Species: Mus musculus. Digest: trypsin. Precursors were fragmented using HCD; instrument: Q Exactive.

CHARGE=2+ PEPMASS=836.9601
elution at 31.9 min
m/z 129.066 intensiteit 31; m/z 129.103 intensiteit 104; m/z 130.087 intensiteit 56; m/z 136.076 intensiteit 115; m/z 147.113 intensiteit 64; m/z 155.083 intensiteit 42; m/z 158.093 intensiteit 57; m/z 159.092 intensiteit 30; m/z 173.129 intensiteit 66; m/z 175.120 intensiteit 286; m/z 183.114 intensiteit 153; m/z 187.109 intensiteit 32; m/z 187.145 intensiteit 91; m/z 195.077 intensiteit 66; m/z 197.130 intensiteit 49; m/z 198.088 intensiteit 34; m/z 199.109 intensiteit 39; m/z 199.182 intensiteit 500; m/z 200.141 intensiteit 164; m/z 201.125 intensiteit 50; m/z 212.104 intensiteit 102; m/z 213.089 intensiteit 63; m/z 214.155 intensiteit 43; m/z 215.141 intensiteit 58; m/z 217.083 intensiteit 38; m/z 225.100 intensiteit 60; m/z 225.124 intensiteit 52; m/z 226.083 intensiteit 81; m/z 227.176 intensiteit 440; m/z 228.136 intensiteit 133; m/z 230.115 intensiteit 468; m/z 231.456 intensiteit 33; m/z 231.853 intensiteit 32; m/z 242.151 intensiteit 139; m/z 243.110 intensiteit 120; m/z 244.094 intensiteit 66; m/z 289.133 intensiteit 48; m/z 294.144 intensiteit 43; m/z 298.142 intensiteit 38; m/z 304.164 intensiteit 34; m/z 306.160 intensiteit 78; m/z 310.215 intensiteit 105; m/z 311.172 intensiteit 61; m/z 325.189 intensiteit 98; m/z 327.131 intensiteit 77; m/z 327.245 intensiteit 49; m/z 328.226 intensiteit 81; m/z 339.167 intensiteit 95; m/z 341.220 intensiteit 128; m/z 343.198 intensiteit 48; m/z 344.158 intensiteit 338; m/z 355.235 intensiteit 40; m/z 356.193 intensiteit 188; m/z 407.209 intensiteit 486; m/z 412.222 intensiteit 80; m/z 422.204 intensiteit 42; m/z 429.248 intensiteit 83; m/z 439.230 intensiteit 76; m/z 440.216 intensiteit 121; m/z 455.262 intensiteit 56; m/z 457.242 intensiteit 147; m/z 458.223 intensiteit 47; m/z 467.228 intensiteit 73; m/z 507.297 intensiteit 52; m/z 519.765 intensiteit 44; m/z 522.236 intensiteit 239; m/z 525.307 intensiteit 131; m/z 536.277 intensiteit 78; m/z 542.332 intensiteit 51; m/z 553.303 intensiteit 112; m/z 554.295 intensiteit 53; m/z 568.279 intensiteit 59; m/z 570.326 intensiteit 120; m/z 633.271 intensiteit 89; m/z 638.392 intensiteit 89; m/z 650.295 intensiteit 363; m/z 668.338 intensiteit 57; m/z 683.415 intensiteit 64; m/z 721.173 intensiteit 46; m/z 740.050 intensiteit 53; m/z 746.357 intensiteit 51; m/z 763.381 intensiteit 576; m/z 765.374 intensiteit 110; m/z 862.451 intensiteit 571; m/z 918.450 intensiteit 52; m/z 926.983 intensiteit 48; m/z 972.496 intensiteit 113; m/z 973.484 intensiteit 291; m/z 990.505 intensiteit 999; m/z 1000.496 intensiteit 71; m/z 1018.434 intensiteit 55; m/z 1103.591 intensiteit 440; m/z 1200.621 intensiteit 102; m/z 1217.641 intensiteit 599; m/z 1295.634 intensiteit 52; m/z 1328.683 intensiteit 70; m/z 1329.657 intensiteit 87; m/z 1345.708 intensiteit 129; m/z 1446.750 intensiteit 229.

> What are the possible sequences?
{"ILTQNIQVIQDTMR": "firm"}

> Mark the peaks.
- y1-NH3, 158.093
- y1, 175.120
- internal LT-CO, 187.145
- internal LT-H2O, 197.130
- a2, 199.182
- internal NI-CO, 200.141
- internal TQ-H2O, 212.104
- internal IQ-CO, 214.155
- internal LT, 215.141
- internal DT, 217.083
- b2, 227.176
- internal NI, 228.136
- internal TQ, 230.115
- internal IQ, 242.151
- internal QN, 243.110
- internal QD, 244.094
- y2-NH3, 289.133
- y2, 306.160
- b3-H2O, 310.215
- internal LTQ-H2O, 325.189
- b3, 328.226
- internal IQV, 341.220
- internal LTQ, 343.198
- internal TQN, 344.158
- internal QNI, 356.193
- y3, 407.209
- internal NIQV, 455.262
- internal LTQN, 457.242
- internal IQDT, 458.223
- y4, 522.236
- a5, 542.332
- b5-NH3, 553.303
- b5, 570.326
- y5-NH3, 633.271
- y5, 650.295
- b6, 683.415
- y6-NH3, 746.357
- y6, 763.381
- y7, 862.451
- y8-H2O, 972.496
- y8-NH3, 973.484
- y8, 990.505
- y9, 1103.591
- y10-NH3, 1200.621
- y10, 1217.641
- y11-NH3, 1328.683
- y11, 1345.708
- y12, 1446.750

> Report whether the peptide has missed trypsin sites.
The peptide contains none.

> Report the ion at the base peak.
The signal at m/z 990.505 is annotated y8: the last 8 residues (QVIQDTMR), charge 1+.

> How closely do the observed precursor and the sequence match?
Calculated m/z: 836.9562; error: +4.7 ppm.